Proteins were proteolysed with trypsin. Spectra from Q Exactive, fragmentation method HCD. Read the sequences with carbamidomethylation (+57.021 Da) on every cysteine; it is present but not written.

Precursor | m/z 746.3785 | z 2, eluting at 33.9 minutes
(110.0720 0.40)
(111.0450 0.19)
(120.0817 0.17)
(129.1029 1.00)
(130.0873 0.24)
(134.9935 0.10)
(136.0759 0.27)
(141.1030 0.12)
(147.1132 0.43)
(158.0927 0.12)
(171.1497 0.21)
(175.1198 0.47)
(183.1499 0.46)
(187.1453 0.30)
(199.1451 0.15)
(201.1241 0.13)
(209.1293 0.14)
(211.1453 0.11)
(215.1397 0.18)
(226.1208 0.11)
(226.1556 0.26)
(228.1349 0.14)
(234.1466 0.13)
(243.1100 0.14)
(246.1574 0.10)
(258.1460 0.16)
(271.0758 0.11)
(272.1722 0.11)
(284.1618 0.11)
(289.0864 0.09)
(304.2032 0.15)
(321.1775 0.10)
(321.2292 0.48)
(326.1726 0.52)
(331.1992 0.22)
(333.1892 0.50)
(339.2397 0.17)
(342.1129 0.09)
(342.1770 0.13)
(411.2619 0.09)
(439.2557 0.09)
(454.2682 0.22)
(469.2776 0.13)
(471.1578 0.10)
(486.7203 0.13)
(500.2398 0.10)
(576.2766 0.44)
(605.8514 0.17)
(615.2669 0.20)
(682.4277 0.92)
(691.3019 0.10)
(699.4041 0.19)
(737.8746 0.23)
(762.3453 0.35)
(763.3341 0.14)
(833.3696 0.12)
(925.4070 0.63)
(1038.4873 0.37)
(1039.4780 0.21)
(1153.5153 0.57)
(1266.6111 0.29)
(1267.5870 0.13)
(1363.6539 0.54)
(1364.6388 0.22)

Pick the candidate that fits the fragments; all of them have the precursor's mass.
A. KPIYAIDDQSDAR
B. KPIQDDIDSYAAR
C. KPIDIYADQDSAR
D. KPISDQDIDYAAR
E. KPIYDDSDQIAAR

Option C: KPIDIYADQDSAR. Matched b and y ion counts: 9 for A, 7 for B, 14 for C, 7 for D and 7 for E.

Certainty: very high
Ion assignments:
- y1, 175.1198
- y2, 246.1574
- y3, 333.1892
- y5, 576.2766
- y6, 691.3019
- y7, 762.3453
- y8, 925.4070
- y9, 1038.4873
- y10, 1153.5153
- y11, 1266.6111
- y12, 1363.6539
- b2, 226.1556
- b3, 339.2397
- b4, 454.2682
- y1-NH3, 158.0927
- b2-NH3, 209.1293
- b3-H2O, 321.2292
- int(PID), 326.1726
- int(PIDI), 439.2557
- imm Y, 136.0759